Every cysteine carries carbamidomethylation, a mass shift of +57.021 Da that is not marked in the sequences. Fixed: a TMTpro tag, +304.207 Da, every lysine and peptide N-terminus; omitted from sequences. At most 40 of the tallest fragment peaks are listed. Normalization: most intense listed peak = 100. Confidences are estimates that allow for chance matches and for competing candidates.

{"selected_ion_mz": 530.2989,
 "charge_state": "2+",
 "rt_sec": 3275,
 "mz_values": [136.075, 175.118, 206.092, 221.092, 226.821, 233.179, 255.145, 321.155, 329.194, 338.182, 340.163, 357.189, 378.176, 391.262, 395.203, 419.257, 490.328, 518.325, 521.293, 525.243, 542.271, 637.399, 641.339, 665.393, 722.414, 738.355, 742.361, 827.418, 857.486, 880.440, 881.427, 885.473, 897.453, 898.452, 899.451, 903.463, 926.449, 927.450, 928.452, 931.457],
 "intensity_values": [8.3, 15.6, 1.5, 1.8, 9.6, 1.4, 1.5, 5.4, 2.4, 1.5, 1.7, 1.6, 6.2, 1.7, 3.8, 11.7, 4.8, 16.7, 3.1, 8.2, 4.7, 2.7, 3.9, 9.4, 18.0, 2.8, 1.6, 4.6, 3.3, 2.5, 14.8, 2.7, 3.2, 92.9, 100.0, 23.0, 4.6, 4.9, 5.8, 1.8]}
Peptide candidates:
1. VGGGFYR - possible
2. VGGFGYR - unlikely
The peaks leave doubt about the order of one residue pair.
Fragment matches under the best match: 722.414 = b5; 518.325 = b3; 175.118 = y1; 136.075 = imm Y; 525.243 = y4-NH3; 321.155 = y2-NH3; 490.328 = a3; 542.271 = y4; 857.486 = a6; 521.293 = precursor-H2O(2+); 885.473 = b6; 338.182 = y2

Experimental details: The sample was digested using trypsin. Instrument | Orbitrap Fusion Lumos.